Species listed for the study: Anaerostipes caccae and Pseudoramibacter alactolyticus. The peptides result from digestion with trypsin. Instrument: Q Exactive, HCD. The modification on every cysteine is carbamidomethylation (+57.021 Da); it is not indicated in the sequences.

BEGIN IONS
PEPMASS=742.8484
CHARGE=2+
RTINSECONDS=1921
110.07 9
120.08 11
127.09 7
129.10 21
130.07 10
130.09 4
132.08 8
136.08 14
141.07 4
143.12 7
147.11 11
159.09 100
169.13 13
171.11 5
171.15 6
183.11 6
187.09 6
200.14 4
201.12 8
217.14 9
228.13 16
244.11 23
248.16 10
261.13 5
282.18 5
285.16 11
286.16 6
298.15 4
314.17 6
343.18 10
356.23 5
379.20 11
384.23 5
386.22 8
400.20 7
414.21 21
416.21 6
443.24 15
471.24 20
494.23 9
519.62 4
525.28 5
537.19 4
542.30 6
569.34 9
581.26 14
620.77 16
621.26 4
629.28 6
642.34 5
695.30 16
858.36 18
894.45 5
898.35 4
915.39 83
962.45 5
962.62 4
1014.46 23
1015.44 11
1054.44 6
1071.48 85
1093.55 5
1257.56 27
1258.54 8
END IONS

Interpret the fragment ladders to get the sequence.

The neutral mass of the precursor (m/z 742.8484, 2+) is 1483.682 Da.

With water plus a proton (19.018) as the starting point, the y ladder from the C-terminus reads:
y1 147.11: +128.09 = K
y2 248.16: +101.05 = T
y3 379.20: +131.04 = M
y4 494.23: +115.03 = D
y5 581.26: +87.03 = S
y6 695.30: +114.04 = N
y7 858.36: +163.06 = Y
y8 915.39: +57.03 = G
y9 1014.46: +99.07 = V
y10 1071.48: +57.02 = G
y11 1257.56: +186.08 = W
From the final y ion to the whole peptide (MH+): 227.13 = possibly A + R, or L/I + N, or Q + V

b ladder from the N-terminus, baseline proton = 1.007:
b ion 228.13: +227.12 = possibly A + R, or L/I + N, or Q + V
b ion 414.21: +186.08 = W
b ion 471.24: +57.03 = G

Sequence with mass gaps: {227.12}WGVGYNSDMTK.

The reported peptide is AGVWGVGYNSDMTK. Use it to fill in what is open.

- AGV: calculated 227.127, observed 227.12
The whole peptide comes to 1483.677 Da, against 1483.682 measured.

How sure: 99%
Fragment ions: y1-H2O 129.10; y1-NH3 130.09; imm(Y) 136.08; y1 147.11; imm(W) 159.09; a3 200.14; b3 228.13; internal WG 244.11; y2 248.16; internal VW 286.16; internal GVW 343.18; y3 379.20; a4 386.22; internal GVWG 400.20; b4 414.21; a5 443.24; b5 471.24; y4 494.23; y5 581.26; y11-NH3^2 620.77; y11^2 629.28; y6 695.30; y7 858.36; y8-NH3 898.35; y8 915.39; y9 1014.46; y10-NH3 1054.44; y10 1071.48; y11 1257.56